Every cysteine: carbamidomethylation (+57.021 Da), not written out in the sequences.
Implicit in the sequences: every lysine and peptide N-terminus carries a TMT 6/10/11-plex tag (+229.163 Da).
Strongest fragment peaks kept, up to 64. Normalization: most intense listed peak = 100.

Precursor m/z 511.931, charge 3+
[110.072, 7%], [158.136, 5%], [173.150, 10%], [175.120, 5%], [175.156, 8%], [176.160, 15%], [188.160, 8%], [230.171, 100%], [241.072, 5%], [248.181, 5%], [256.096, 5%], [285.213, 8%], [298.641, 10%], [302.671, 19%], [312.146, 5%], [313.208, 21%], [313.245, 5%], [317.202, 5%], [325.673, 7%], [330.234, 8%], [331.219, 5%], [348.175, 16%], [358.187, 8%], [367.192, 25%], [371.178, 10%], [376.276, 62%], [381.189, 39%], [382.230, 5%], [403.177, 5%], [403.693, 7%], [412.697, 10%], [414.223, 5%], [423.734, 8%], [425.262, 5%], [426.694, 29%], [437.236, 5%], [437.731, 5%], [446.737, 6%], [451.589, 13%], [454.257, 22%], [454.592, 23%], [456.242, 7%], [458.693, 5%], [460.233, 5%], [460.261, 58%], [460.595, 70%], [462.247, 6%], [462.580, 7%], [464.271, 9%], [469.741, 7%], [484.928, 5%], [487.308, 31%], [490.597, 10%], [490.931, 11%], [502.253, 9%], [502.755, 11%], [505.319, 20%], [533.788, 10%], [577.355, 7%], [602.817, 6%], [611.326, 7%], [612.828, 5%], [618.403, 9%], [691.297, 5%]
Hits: unknown
Precursor neutral mass: 1532.771 Da

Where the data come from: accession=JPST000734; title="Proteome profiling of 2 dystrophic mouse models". Source species: Mus musculus. Experimental condition: strain: C57BL/6 background; material: tibialis anterior muscle; health: mixed: healthy and Duchenne muscular dystrophy models; time: 16 weeks of age; multiplexed genotypes: wild type, mdx, mdx52 (3 mice each); fraction: IEF fraction 62. The proteins had been digested by trypsin. How were the spectra acquired? On Q Exactive, using HCD.